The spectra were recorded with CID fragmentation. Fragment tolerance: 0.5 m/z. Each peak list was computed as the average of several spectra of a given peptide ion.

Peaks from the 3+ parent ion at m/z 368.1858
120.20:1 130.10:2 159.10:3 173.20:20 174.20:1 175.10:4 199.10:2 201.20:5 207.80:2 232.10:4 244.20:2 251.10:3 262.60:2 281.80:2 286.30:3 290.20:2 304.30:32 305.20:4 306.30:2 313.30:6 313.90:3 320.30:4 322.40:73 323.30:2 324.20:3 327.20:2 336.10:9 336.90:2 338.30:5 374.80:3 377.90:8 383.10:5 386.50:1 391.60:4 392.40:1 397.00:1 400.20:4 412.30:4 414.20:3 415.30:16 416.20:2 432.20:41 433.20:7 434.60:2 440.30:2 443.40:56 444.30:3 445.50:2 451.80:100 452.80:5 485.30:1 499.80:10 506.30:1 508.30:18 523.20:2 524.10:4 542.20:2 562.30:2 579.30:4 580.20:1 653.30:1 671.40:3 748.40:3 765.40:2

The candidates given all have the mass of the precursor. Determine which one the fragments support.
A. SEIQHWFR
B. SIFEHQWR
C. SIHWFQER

Option C. Match counts for b and y ions: 6 for A, 6 for B and 16 for C.

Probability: 99%
Identified fragments: 451.80 [y6^2], 432.20 [y3], 304.30 [y2], 173.20 [a2], 508.30 [y7^2], 415.30 [y3-NH3], 336.10 [b5^2], 433.20 [y3 13C], 201.20 [b2], 338.30 [b3], 579.30 [y4], 400.20 [b6^2], 320.30 [b3-H2O], 175.10 [y1], 414.20 [y3-H2O], 671.40 [b5], 159.10 [immonium W], 290.20 [y4^2], 765.40 [y5], 416.20 [y3-NH3 13C], 580.20 [y4 13C]